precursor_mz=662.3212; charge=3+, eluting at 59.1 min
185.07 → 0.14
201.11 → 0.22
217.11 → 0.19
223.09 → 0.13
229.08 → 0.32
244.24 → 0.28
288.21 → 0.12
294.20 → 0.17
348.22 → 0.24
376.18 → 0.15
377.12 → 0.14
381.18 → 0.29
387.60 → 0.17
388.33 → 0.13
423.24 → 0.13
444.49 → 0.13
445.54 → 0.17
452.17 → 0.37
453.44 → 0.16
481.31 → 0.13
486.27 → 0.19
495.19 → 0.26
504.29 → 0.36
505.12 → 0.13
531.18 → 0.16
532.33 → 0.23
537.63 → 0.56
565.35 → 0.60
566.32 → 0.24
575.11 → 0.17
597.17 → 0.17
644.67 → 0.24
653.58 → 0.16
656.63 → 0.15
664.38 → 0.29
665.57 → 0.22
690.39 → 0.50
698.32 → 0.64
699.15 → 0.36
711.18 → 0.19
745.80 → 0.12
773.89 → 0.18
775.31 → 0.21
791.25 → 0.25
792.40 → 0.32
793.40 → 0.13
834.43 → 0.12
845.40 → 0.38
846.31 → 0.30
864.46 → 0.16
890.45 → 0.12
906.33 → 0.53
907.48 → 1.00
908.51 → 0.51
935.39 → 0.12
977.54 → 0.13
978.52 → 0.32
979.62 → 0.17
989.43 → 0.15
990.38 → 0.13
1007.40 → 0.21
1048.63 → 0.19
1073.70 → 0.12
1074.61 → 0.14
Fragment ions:
mz,ion
294.20,y2 +FK
381.18,y3 +S
452.17,y4 +A
565.35,y5 +I
664.38,y6 +V
792.40,y7 +Q
907.48,y8 +D
978.52,y9 +A
244.24,b2 +SR
288.21,b5(2+) +ETT
690.39,b6 +D
791.25,b7 +T
906.33,b8 +D
1007.40,b9 +T
504.29,b9(2+)
597.17,b11(2+) +AD
890.45,y8-NH3
989.43,b9-H2O
495.19,b9-H2O(2+)
656.63,p-H2O(3+)
566.32,y5 13C
793.40,y7 13C
908.51,y8 13C
979.62,y9 13C
Best candidate: SRETTDTDTADQVIASFK
Confidence in the match: confident, 99%
Other candidates: nothing close
Elemental formula: C82H133N23O34
Precursor error: +1.6 ppm
Matched intensity: 48%
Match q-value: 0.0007
Taxon: Mus musculus
Stretches of unproven order: S1-R2, E3-T5, F17-K18

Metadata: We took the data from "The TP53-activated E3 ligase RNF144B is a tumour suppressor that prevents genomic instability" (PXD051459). The biological source of the sample is Mus musculus. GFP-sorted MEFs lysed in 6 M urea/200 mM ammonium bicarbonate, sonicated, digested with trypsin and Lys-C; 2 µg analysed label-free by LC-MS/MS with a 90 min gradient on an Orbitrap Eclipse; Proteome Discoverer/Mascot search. Experimental condition: material: oncogene-expressing (E1A, HRas G12V) mouse embryonic fibroblasts; genotype: control shRNA (Renilla); medium: DMEM with 10% FBS. Protein digestion was performed with trypsin. Instrument: Orbitrap Eclipse (fragmentation by HCD). Low-resolution MS/MS; allow 0.5 m/z on fragment masses.